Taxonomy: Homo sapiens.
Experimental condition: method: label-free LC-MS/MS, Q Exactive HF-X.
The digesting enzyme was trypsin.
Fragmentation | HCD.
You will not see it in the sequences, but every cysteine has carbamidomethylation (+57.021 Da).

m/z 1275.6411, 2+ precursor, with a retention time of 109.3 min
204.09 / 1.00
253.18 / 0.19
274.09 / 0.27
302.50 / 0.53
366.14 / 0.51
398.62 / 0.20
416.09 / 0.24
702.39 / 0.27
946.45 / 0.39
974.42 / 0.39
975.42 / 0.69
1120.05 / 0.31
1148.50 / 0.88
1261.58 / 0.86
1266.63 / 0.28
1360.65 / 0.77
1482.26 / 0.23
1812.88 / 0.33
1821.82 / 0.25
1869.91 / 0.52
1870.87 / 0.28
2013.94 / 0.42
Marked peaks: 702.39 [y6]; 946.45 [y8 +ED]; 1148.50 [y10 +SD]; 1261.58 [y11 +I]; 1360.65 [y12 +V]; 1812.88 [y16]; 1869.91 [y17 +G]; 2013.94 [y19 +GS]; 1120.05 [y22++ +GPA]; 1266.63 [prec-H2O++]
Top hit: PLTGPAGSGPQNLVISDEDDLEAVR (0.90)
Calculated mass: 2549.2609 Da
Precursor mass error: +2.6 ppm
Explained intensity: 51%
Backbone bonds with an ion: 9 of 24
From protein: FRAS1-related extracellular matrix protein 2 (FREM2, Q5SZK8)
Residues: 456-480
Taxon: Homo sapiens
Measured neutral mass: 2549.268 Da
Stretches of unproven order: P1-T3, G4-A6, G7-S8, P10-L13, S16-D17, E18-D19, D20-R25